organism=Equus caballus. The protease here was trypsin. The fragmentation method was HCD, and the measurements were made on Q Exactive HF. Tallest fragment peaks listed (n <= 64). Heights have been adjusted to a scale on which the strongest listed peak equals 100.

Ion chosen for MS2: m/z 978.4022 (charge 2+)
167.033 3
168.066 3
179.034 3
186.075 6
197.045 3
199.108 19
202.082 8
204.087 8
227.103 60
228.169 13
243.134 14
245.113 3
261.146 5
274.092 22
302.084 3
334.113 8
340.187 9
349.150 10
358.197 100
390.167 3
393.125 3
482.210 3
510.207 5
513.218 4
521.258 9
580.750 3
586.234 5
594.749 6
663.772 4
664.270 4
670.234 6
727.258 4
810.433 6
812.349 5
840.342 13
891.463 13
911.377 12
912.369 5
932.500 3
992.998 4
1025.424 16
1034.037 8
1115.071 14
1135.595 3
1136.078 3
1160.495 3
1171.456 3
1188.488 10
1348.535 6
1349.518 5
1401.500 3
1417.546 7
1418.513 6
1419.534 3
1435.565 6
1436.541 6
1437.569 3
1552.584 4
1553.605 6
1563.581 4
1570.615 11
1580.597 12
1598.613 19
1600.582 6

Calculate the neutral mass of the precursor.
1954.790 Da, calculated as (m/z − 1.00728) × 2.

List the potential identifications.
NSGNHC[Carbamidomethyl]GIANYC[Carbamidomethyl]SYPEI
Probability: 99%

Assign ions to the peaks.
358.197: y3 | 227.103: internal PE | 199.108: internal PE-CO | 1598.613: b14 | 1025.424: b10 | 243.134: y2-H2O | 840.342: b8 | 911.377: b9 | 1580.597: b14-H2O | 1570.615: a14 | 1188.488: b11 | 349.150: internal ANY | 340.187: y3-H2O | 521.258: y4 | 202.082: b2 | 1417.546: b13-H2O | 1348.535: b12 | 670.234: b6 | 1435.565: b13 | 594.749: b11++ | 1418.513: b13-NH3 | 912.369: y16-H2O++ | 812.349: a8 | 261.146: y2 | 586.234: b11-NH3++ | 510.207: b5 | 727.258: b7 | 513.218: b10++ | 1160.495: a11 | 1171.456: b11-NH3 | 390.167: internal YPE | 482.210: a5